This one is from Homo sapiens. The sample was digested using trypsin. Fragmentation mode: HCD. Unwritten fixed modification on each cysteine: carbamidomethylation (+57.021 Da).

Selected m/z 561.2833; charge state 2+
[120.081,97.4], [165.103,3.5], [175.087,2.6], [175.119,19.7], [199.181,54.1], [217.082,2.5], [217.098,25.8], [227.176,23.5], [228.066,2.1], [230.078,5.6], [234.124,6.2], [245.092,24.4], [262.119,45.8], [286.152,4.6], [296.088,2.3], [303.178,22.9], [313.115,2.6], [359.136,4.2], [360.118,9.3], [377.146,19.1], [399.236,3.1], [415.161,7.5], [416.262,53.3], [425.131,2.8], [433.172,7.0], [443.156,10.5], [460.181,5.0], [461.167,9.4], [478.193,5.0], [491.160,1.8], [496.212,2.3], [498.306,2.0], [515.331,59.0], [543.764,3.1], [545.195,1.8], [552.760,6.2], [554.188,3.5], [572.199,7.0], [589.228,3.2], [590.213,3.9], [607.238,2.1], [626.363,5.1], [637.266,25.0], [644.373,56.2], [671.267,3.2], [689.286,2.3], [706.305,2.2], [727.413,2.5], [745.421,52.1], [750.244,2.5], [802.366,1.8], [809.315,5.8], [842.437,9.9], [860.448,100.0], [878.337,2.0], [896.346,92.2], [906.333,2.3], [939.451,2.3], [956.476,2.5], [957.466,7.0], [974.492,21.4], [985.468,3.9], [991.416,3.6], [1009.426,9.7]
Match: FNDTEVLQR
How sure: very high
Mods: none | Precursor error: +0.7 ppm | Backbone bonds with an ion: 8 of 8 | Stretches of unproven order: none
Fragment ions: F immonium (120.081); y1 (175.119); internal DT (217.082); internal ND (230.078); a2 (234.124); b2-NH3 (245.092); b2 (262.119); y2-NH3 (286.152); y2 (303.178); b3-H2O (359.136); b3-NH3 (360.118); b3 (377.146); y3-NH3 (399.236); y3 (416.262); b4-H2O (460.181); b4-NH3 (461.167); b4 (478.193); y4-NH3 (498.306); y4 (515.331); b5-H2O (589.228); b5-NH3 (590.213); b5 (607.238); y5-H2O (626.363); y5 (644.373); b6 (706.305); y6-H2O (727.413); y6 (745.421); b7-NH3 (802.366); y7-H2O (842.437); y7 (860.448); y8-H2O (956.476); y8-NH3 (957.466); y8 (974.492)